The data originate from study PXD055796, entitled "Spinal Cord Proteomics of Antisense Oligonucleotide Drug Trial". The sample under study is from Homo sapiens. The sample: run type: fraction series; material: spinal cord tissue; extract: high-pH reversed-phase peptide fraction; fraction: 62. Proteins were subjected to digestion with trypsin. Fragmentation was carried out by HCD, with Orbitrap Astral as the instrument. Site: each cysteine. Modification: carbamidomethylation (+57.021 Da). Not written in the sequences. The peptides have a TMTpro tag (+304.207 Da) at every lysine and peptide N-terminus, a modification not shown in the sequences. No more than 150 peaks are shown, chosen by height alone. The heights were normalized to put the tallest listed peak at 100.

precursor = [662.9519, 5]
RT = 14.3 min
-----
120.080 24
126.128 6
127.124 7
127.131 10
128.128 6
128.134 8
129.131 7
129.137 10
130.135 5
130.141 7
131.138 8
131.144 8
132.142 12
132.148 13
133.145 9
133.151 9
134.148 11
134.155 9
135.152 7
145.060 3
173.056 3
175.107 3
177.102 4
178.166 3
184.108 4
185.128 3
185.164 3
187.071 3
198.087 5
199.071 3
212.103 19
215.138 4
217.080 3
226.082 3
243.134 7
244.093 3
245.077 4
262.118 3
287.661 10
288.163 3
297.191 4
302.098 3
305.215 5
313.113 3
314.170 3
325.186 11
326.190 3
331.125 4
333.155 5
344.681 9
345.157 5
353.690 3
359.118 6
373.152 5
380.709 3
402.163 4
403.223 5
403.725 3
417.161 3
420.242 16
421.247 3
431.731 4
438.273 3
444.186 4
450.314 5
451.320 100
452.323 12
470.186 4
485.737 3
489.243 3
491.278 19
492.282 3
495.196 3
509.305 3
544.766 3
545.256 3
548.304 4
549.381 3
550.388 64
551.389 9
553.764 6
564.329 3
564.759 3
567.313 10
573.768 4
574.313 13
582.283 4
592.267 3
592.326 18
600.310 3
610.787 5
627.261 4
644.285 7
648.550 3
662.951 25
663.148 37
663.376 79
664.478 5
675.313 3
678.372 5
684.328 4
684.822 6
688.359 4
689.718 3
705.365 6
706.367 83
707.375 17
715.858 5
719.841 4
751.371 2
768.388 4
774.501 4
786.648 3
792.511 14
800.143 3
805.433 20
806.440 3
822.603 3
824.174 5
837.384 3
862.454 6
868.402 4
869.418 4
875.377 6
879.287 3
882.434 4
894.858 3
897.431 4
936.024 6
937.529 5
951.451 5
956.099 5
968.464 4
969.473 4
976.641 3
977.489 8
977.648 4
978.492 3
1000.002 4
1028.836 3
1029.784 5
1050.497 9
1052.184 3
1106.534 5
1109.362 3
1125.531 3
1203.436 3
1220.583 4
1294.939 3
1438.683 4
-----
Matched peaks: y1 +K 451.320, y2 +V 550.388, y4 +EL 792.511, y6 +AL 976.641, b1 +D 420.242, b2 +A 491.278, b3 +T 592.326, b4 +N 706.367, b5 +V 805.433, b6 +G 862.454, b7 +D 977.489, b8 +E 1106.534, b10 +GG 1220.583, b12 +FA 1438.683, y4-18 774.501, b3-18 574.313, b4-18 688.359, a3 564.329, a4 678.372, parent^5 662.951, GD-28 internal 145.060, GD internal 173.056, PN-28 internal 184.108, AL internal 185.128, EG internal 187.071, SE-18 internal 199.071, PN internal 212.103, LE-28 internal 215.138, SE internal 217.080, EN-18 internal 226.082, LE internal 243.134, EN internal 244.093, DE internal 245.077, GGF internal 262.118, GDE internal 302.098, ENS-18 internal 313.113, EAL internal 314.170, PNI internal 325.186, ENS internal 331.125, GGFA internal 333.155, GDEG internal 359.118, NSEA internal 402.163, PNIL internal 438.273, PNILE internal 567.313, imm(F) 120.080, tag ion 305.215, tag reporter 126.128, tag reporter 127.124, tag reporter 127.131, tag reporter 128.128, tag reporter 128.134, tag reporter 129.131, tag reporter 129.137, tag reporter 130.135, tag reporter 130.141, tag reporter 131.138, tag reporter 131.144, tag reporter 132.142, tag reporter 132.148, tag reporter 133.145, tag reporter 133.151, tag reporter 134.148, tag reporter 134.155, tag reporter 135.152, PNI internal iso1 326.190, b1 iso1 421.247, y1 iso1 452.323, b2 iso1 492.282, y2 iso1 551.389, parent^5 iso1 663.148, b4 iso1 707.375, b5 iso1 806.440, b7 iso1 978.492
Top candidate: DATNVGDEGGFAPNILENSEALELVK
Confidence: high
Modified residues: only the fixed ones
Formula: C132[13C]14H234N32[15N]4O50
Intensity explained: 68%
Bonds covered: 14 of 25
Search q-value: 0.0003
Protein match: Gamma-enolase (ENO2, P09104)
Position in protein: 203-228
Organism: Homo sapiens